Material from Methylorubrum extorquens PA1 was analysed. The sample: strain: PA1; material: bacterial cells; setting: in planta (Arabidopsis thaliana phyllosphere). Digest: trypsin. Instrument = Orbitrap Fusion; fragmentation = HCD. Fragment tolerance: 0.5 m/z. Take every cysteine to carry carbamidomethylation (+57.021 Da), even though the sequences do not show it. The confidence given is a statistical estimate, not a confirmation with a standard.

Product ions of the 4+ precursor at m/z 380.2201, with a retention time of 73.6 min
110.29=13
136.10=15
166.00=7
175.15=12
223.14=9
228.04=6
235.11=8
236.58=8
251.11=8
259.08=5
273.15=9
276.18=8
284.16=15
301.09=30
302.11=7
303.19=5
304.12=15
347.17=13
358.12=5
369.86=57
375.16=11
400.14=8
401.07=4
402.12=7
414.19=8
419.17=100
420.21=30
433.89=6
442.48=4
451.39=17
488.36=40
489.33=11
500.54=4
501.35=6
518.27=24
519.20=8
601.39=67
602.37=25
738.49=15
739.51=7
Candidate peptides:
* RFDVVYHLLSLR | 99%
PTMs: none; Monoisotopic mass: 1516.8514 Da; Precursor mass error: -0.1 ppm; Intensity explained: 72%; Bonds covered: 9 of 11; Taxon: Methylorubrum extorquens; Measured neutral mass: 1516.851 Da; Residues the ladder does not order: R1-F2, S10-L11
Interpreted peaks: Imm-Y = 136.10; y1 = 175.15; a2 = 276.18; b2 = 304.12; y3-NH3 = 358.12; y6++ = 369.86; y3 = 375.16; b3-NH3 = 402.12; b3 = 419.17; b3 iso1 = 420.21; y7++ = 451.39; y4 = 488.36; y4 iso1 = 489.33; b4 = 518.27; b4 iso1 = 519.20; y5 = 601.39; y5 iso1 = 602.37; y6 = 738.49; y6 iso1 = 739.51